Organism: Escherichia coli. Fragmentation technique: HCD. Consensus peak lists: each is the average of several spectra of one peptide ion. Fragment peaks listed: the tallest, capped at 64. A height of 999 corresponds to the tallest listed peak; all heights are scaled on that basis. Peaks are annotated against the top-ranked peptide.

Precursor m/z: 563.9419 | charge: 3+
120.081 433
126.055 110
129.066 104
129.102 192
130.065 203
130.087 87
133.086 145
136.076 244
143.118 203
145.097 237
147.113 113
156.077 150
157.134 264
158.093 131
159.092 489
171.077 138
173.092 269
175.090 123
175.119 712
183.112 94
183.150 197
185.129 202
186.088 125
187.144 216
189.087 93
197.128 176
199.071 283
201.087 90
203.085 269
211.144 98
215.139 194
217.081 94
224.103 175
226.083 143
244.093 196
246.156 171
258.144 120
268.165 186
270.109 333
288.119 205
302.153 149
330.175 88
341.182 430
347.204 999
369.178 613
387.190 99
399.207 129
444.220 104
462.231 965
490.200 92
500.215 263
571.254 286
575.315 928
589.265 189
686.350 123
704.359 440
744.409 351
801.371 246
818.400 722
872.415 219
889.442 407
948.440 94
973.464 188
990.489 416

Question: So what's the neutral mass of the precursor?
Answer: Taking the proton mass 1.00728 off the m/z and then multiplying by 3 gives 1688.804 Da.

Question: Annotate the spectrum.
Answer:
| m/z | ion |
|---|---|
| 175.119 | y1 +R |
| 246.156 | y2 +A |
| 347.204 | y3 +T |
| 462.231 | y4 +D |
| 575.315 | y5 +L |
| 704.359 | y6 +E |
| 818.400 | y7 +N |
| 889.442 | y8 +A |
| 990.489 | y9 +T |
| 199.071 | b2 +E[Glu->pyro-Glu]S |
| 270.109 | b3 +A |
| 369.178 | b4 +V |
| 872.415 | b9 |
| 158.093 | y1-NH3 |
| 330.175 | y3-NH3 |
| 444.220 | y4-H2O |
| 686.350 | y6-H2O |
| 973.464 | y9-NH3 |
| 171.077 | a2 |
| 341.182 | a4 |
| 145.097 | int. TA-CO |
| 157.134 | int. AI-CO |
| 173.092 | int. TA |
| 185.129 | int. AI |
| 186.088 | int. AN |
| 187.144 | int. IT-CO |
| 189.087 | int. DT-CO |
| 197.128 | int. IT-H2O |
| 215.139 | int. IT |
| 217.081 | int. DT |
| 226.083 | int. NE-H2O |
| 244.093 | int. NE |
| 258.144 | int. SAV |
| 288.119 | int. DTA |

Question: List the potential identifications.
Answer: E[Glu->pyro-Glu]SAVM[Oxidation]AITANELDTAR
Chance of being right: 99%

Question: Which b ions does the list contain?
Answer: b2, b3, b4 and b9.

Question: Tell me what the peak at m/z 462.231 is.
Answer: The ion y4 gives the peak at m/z 462.231; it corresponds to the last 4 residues (DTAR), charge 1+.

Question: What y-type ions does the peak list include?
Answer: y1, y2, y3, y4, y5, y6, y7, y8 and y9.